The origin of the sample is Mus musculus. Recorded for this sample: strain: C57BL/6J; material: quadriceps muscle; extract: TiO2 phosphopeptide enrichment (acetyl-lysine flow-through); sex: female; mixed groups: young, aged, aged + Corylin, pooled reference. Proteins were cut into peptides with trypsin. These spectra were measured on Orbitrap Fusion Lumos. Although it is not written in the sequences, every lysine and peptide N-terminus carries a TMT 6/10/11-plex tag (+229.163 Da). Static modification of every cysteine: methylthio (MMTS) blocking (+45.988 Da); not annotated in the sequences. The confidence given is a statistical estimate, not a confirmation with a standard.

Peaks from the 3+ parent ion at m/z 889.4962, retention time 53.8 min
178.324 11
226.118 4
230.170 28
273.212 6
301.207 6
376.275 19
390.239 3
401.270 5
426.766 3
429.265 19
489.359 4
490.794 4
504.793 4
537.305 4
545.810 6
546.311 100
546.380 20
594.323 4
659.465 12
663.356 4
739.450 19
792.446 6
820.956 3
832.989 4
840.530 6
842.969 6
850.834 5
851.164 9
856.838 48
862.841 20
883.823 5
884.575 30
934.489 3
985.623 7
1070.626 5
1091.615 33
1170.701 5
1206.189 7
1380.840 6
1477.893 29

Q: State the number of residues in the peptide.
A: Its length is 20 residues.

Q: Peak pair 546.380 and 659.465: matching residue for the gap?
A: They sit 113.085 apart, and that matches leucine or isoleucine (L/I) (residue mass 113.084).

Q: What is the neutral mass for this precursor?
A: It is 2665.467 Da, since (m/z − 1.00728) × 3 gives that value.

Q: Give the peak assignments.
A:
376.275 y1
489.359 y2
546.380 y3
659.465 y4
884.575 y6
985.623 y7
1170.701 y9
1380.840 y11
1477.893 y12
739.450 y12²⁺
301.207 b1
429.265 b2
390.239 b5²⁺
504.793 b7²⁺
820.956 y13-H2O²⁺
1070.626 y18-H3PO4²⁺
1091.615 b8-H3PO4
546.311 b8-H3PO4²⁺
792.446 b13-H3PO4²⁺
842.969 b14-H3PO4²⁺
273.212 a1
401.270 a2
856.838 parent-H3PO4³⁺
883.823 parent-NH3³⁺
226.118 int. QP
594.323 int. PPLGQT
230.170 tag ion

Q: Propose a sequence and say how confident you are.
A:
* AQPPRTQT[Phospho]PPLGQTPQLGLK: high, 95%

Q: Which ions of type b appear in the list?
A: b1, b2, b5 and b7.

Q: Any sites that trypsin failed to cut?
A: 1, after R5.

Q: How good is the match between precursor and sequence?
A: Theoretical m/z = 889.4980, thus error = -2.0 ppm.